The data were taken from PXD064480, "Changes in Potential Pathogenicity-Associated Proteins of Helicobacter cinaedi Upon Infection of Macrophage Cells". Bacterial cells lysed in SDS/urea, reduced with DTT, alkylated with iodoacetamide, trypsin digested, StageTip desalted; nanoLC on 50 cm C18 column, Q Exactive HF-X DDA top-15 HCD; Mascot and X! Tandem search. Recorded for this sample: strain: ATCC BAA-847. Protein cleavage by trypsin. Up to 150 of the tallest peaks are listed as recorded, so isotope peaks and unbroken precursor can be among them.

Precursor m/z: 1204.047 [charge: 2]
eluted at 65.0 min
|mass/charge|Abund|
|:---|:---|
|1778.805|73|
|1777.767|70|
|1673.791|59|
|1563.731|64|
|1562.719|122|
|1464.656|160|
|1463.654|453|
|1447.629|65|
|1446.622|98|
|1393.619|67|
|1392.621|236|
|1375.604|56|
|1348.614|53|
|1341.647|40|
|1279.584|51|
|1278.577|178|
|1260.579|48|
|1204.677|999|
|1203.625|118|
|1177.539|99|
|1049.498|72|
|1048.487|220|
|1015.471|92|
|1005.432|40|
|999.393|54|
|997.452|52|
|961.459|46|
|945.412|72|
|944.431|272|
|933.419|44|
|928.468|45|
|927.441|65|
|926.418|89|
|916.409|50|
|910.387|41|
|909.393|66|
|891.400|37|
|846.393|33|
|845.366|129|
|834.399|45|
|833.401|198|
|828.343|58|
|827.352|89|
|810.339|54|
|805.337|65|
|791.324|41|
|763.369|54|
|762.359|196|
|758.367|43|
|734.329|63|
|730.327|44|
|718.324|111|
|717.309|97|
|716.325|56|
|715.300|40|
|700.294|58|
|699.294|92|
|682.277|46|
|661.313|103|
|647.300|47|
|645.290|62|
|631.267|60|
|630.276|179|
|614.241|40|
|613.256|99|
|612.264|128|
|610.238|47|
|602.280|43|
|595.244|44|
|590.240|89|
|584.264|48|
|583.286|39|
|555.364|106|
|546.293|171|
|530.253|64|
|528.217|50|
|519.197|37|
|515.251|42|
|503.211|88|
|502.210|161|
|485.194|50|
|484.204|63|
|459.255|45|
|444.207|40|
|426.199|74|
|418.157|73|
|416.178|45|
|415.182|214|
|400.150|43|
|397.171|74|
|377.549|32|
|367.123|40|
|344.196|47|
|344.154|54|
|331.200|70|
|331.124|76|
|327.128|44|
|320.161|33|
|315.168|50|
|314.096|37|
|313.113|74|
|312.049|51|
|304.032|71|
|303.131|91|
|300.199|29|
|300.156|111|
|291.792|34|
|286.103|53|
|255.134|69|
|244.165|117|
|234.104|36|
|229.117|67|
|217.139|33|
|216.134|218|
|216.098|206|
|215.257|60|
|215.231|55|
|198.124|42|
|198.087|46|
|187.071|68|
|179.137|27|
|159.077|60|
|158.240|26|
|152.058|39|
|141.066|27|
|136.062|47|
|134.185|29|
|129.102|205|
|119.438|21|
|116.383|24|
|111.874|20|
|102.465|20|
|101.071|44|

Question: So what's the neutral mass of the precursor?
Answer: Using (m/z − 1.00728) × 2, the mass is 2406.079 Da.

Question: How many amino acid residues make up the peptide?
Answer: 23 residues in total.

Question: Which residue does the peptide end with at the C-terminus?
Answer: Proline (P).

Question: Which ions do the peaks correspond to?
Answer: 244.165 y2, 331.200 y3, 459.255 y4, 546.293 y5, 661.313 y6, 762.359 y7, 833.401 y8, 961.459 y9, 1048.487 y10, 1177.539 y11, 1278.577 y12, 1392.621 y13, 1463.654 y14, 1562.719 y15, 187.071 b2, 300.156 b3, 415.182 b4, 502.210 b5, 630.276 b6, 717.309 b7, 845.366 b8, 944.431 b9, 1015.471 b10, 1446.622 b14, 1260.579 y12-H2O, 1375.604 y13-NH3, 397.171 b4-H2O, 484.204 b5-H2O, 485.194 b5-NH3, 612.264 b6-H2O, 613.256 b6-NH3, 699.294 b7-H2O, 827.352 b8-H2O, 828.343 b8-NH3, 926.418 b9-H2O, 997.452 b10-H2O, 159.077 a2, 602.280 a6, 198.087 int(SQ-H2O), 198.124 int(SK-H2O), 216.098 int(SQ), 216.134 int(SK), 229.117 int(LD), 303.131 int(SQS), 313.113 int(DSQ-H2O), 315.168 int(SQV), 331.124 int(DSQ), 344.154 int(QSQ), 416.178 int(ANTE), 418.157 int(DSQS), 444.207 int(LDSQ), 101.071 immonium Q, 217.139 int(SK)+i, 503.211 b5+i, 700.294 b7-H2O+i, 763.369 y7+i, 834.399 y8+i, 1049.498 y10+i, 1279.584 y12+i, 1393.619 y13+i, 1447.629 b14+i, 1464.656 y14+i, 1563.731 y15+i

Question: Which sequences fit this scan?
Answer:
- N[Deamidated]ALDSQSQVANTESQATDSQSKP (99%)

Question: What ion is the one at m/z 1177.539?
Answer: m/z 1177.539: y11, the last 11 residues (ESQATDSQSKP), charge 1+.